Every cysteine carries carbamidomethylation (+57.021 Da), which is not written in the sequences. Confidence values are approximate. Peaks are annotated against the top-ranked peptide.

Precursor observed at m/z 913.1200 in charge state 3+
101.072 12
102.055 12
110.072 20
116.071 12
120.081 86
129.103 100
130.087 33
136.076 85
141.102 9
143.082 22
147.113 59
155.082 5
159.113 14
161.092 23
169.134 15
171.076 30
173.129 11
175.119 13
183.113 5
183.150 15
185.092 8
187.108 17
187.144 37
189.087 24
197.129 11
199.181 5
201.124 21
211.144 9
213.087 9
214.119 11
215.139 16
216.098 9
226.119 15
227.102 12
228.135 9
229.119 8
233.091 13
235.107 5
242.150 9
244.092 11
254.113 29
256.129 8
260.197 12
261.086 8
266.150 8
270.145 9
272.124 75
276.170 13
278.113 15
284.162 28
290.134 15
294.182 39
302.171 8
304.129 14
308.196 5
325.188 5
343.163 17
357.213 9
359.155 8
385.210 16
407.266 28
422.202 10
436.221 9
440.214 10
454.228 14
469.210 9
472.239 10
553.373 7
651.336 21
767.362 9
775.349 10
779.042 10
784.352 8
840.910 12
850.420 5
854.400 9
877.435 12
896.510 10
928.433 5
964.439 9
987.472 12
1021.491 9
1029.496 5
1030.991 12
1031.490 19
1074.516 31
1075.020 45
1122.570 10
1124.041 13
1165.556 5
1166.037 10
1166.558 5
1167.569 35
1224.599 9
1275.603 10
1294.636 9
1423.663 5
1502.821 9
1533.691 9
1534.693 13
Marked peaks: immonium Q = 101.072, immonium E = 102.055, immonium F = 120.081, y1-H2O+ = 129.103, y1-NH3+ = 130.087, y1+ = 147.113, a2+ = 161.092, b2-H2O+ = 171.076, b2+ = 189.087, b3-H2O+ = 272.124, y2-H2O+ = 276.170, internal STL-H2O = 284.162, b3+ = 290.134, y2+ = 294.182, internal STL = 302.171, b4-H2O+ = 385.210, y3+ = 407.266, internal SSFF = 469.210, b5-H2O+ = 472.239, y5+ = 651.336, y13-H2O++ = 767.362, b16-NH3++ = 877.435, y16++ = 987.472, y17++ = 1030.991, y17++ isotope = 1031.490, y18++ = 1074.516, y18++ isotope = 1075.020, y9+ = 1122.570, y19++ = 1124.041, b21++ = 1165.556, y20++ = 1167.569, y11+ = 1294.636, y12+ = 1423.663, y13-H2O+ = 1533.691, y13-NH3+ = 1534.693
Rank 1: TSTLSVSSFFKQEGDRLSDEDLFK isolated at M+1
Match confidence: probable
Modifications: none | Molecular formula: C120H186N30O43 | Species: Homo sapiens | Stretches of unproven order: T1-S2, F9-Q12, G14-D15, R16-D19, E20-D21

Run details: The sample derives from Homo sapiens. Conditions of this sample: material: peripheral blood mononuclear cells; treatment: untreated control; extract: nuclear proteins; method: Q Exactive LC-MS/MS. Proteins were digested with trypsin. The spectra were recorded with HCD fragmentation.